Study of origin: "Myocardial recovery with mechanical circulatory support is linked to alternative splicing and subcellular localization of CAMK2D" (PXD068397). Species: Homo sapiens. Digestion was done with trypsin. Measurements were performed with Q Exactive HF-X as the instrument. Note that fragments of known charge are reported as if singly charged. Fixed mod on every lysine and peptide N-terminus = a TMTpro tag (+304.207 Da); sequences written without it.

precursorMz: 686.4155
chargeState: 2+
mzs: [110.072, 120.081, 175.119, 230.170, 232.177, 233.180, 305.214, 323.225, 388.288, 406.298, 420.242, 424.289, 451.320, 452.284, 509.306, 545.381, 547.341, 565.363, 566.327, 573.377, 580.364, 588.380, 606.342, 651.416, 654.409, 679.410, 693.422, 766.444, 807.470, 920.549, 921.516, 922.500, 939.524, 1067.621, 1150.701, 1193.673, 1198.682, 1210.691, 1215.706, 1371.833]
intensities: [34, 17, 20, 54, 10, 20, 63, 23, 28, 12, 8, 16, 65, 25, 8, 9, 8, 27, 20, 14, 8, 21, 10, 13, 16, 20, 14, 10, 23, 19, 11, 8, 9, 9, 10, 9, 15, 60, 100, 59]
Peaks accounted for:
451.320,y1
565.363,y2
693.422,y3
920.549,y6
452.284,b1
509.306,b2
566.327,b3
679.410,b4
807.470,b5
921.516,b6
424.289,a1
651.416,a4
1371.833,parent
120.081,imm F
305.214,tag ion
Rank 1: FGGLQNK (confidence 0.99)
Modifications: only the fixed ones; Molecular formula: C50[13C]14H104N12[15N]4O16; Error: -0.2 ppm; Matched intensity: 43%; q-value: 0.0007; Protein: Structural maintenance of chromosomes flexible hinge domain-containing protein 1 (SMCHD1, A6NHR9); Protein positions: 1873-1879; Protein's organism: Homo sapiens; Measured neutral mass: 1370.816 Da; Order taken from the database: none